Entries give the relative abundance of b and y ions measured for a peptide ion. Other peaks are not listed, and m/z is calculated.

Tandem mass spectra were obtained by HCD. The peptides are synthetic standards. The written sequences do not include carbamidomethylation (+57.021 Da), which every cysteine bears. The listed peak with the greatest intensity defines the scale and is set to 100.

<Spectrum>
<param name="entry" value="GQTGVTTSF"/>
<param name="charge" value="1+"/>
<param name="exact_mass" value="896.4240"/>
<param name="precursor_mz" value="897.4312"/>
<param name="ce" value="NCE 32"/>
<x>186.0873 253.1183 287.1350 344.1565 354.1660 443.2249 455.2137 544.2725 712.3512</x>
<rel_int>63 100 77 52 31 72 36 45 25</rel_int>
<label>"b2" "y2" "b3" "b4" "y3" "b5" "y4" "b6" "y7"</label>
</Spectrum>

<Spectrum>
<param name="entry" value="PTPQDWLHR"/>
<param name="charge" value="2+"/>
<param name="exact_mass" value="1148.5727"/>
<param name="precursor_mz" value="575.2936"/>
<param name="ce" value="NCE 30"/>
<x>175.1190 199.1077 312.1779 425.2619 427.7170 476.2434 526.7672 611.3412 726.3682 854.4268 951.4796 1052.5272</x>
<rel_int>8 15 4 2 3 100 12 10 14 9 46 2</rel_int>
<label>"y1" "b2" "y2" "y3" "y6^2" "y7^2" "y8^2" "y4" "y5" "y6" "y7" "y8"</label>
</Spectrum>

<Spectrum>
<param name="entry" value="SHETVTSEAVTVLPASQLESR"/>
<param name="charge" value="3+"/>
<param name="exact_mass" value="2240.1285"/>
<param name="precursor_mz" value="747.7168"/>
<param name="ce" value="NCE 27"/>
<x>225.0982 262.1510 354.1408 391.1936 436.1932 444.2327 471.7118 500.7747 504.2776 521.2460 554.2569 571.7698 621.3041 632.3362 655.3046 719.3682 742.3366 790.4053 871.3792 887.4581 942.4163 1000.5422 1041.4847 1099.6106 1142.5323 1200.6583 1241.6008 1354.6849</x>
<rel_int>2 4 1 1 3 22 12 6 2 8 6 14 2 1 3 6 1 4 8 100 17 20 8 5 4 5 2 3</rel_int>
<label>"b2" "y2" "b3" "y3" "b8^2" "y8^2" "b9^2" "y9^2" "y4" "b10^2" "b5" "b11^2" "b12^2" "y5" "b6" "y6" "b7" "y7" "b8" "y8" "b9" "y9" "b10" "y10" "b11" "y11" "b12" "b13"</label>
</Spectrum>

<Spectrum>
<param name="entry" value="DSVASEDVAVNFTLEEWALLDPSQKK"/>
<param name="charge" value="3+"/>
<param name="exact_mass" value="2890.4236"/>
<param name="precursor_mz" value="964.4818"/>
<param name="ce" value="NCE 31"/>
<x>147.1128 203.0663 302.1347 373.1718 587.3511 702.3781 815.4622 928.5462 959.9991 999.5833 1009.5333 1045.0519 1094.5861 1152.0995 1185.6626 1216.6208 1260.1368 1314.7052 1443.7478 1657.8795 1804.9480</x>
<rel_int>7 22 41 7 100 24 20 10 12 19 7 12 7 12 8 8 8 8 8 10 7</rel_int>
<label>"y1" "b2" "b3" "b4" "y5" "y6" "y7" "y8" "y16^2" "y9" "y17^2" "y18^2" "y19^2" "y20^2" "y10" "y21^2" "y22^2" "y11" "y12" "y14" "y15"</label>
</Spectrum>

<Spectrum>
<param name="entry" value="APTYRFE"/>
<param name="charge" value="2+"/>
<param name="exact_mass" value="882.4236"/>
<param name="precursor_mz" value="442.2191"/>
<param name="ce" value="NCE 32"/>
<x>148.0604 169.0972 295.1288 406.7005 451.2299 614.2933 715.3409 812.3937</x>
<rel_int>2 8 2 35 7 40 100 17</rel_int>
<label>"y1" "b2" "y2" "y6^2" "y3" "y4" "y5" "y6"</label>
</Spectrum>

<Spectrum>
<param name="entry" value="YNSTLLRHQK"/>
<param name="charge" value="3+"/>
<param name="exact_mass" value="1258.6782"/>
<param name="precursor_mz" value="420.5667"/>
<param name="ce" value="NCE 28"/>
<x>147.1128 275.1714 278.1135 284.6693 341.2114 397.7534 412.2303 448.2773 491.7932 548.8147 568.3314 681.4155 794.4995 895.5472</x>
<rel_int>11 5 9 2 6 12 4 12 79 100 6 13 7 3</rel_int>
<label>"y1" "y2" "b2" "y4^2" "y5^2" "y6^2" "y3" "y7^2" "y8^2" "y9^2" "y4" "y5" "y6" "y7"</label>
</Spectrum>

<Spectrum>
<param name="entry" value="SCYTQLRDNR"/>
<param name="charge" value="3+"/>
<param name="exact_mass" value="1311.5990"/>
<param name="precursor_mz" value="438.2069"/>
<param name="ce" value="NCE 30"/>
<x>175.1190 248.0699 289.1619 337.1906 401.2199 404.1888 451.7438 533.2755 613.2908</x>
<rel_int>5 12 34 4 5 2 27 100 15</rel_int>
<label>"y1" "b2" "y2" "y5^2" "y6^2" "y3" "y7^2" "y8^2" "y9^2"</label>
</Spectrum>

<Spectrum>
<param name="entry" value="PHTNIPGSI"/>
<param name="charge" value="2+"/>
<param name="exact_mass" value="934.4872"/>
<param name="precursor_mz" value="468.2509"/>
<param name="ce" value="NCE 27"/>
<x>110.0706 132.1019 219.1339 235.1190 276.1554 282.1505 330.6768 336.1666 373.2082 402.7036 450.2096 486.2922 563.2936 660.3464 717.3679 804.3999</x>
<rel_int>2 32 31 26 5 2 4 5 94 4 30 2 100 2 23 24</rel_int>
<label>"imm(H)" "y1" "y2" "b2" "y3" "b5^2" "b6^2" "b3" "y4" "b8^2" "b4" "y5" "b5" "b6" "b7" "b8"</label>
</Spectrum>

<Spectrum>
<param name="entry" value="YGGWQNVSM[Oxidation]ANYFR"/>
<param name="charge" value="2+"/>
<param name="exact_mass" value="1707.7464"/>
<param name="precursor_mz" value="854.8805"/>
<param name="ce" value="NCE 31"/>
<x>175.1190 221.0921 278.1135 322.1874 464.1928 485.2507 592.2514 599.2936 670.3307 706.2944 716.3273 805.3628 817.3661 904.3982 1003.4666 1117.5095 1245.5681</x>
<rel_int>14 7 19 15 17 14 15 14 25 3 2 11 15 100 25 46 29</rel_int>
<label>"y1" "b2" "b3" "y2" "b4" "y3" "b5" "y4" "y5" "b6" "y11^2" "b7" "y6" "y7" "y8" "y9" "y10"</label>
</Spectrum>

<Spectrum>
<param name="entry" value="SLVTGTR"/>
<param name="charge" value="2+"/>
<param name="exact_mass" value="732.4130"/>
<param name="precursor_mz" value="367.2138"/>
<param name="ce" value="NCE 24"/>
<x>175.1190 201.1234 267.1557 300.1918 333.1881 434.2358 533.3042</x>
<rel_int>2 46 4 4 14 65 100</rel_int>
<label>"y1" "b2" "y5^2" "b3" "y3" "y4" "y5"</label>
</Spectrum>

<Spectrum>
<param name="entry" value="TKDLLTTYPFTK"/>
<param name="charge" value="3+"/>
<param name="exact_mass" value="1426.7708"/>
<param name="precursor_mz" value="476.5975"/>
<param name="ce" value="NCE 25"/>
<x>147.1128 230.1499 246.6445 248.1605 286.1761 328.1761 336.7000 345.1768 395.2289 429.2238 458.2609 492.2816 571.3450 590.8160 655.3450 672.3926 756.3926 773.4404 857.4404 936.5037</x>
<rel_int>3 5 16 10 3 8 7 3 7 5 19 100 21 3 41 7 42 16 25 3</rel_int>
<label>"y1" "b2" "y4^2" "y2" "b5^2" "y5^2" "b6^2" "b3" "y3" "y7^2" "b4" "y4" "b5" "b10^2" "y5" "b6" "y6" "b7" "y7" "b8"</label>
</Spectrum>

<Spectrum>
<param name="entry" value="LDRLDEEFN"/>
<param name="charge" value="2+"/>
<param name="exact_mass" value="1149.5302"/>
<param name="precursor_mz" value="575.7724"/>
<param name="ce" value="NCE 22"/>
<x>133.0608 229.1183 280.1292 385.2194 409.1718 436.2114 498.3035 509.7456 538.2144 613.3304 742.3730 871.4156 922.4265 1018.4840 1037.4534</x>
<rel_int>70 2 35 3 4 9 3 17 2 9 12 72 2 100 1</rel_int>
<label>"y1" "b2" "y2" "b3" "y3" "b7^2" "b4" "b8^2" "y4" "b5" "b6" "b7" "y7" "b8" "y8"</label>
</Spectrum>

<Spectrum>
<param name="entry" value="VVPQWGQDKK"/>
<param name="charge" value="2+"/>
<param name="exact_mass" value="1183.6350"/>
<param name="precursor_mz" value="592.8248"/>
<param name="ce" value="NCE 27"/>
<x>199.1441 275.2078 493.7563 543.2905 575.3148 761.3940 986.5054</x>
<rel_int>7 4 100 3 2 4 15</rel_int>
<label>"b2" "y2" "y8^2" "y9^2" "y5" "y6" "y8"</label>
</Spectrum>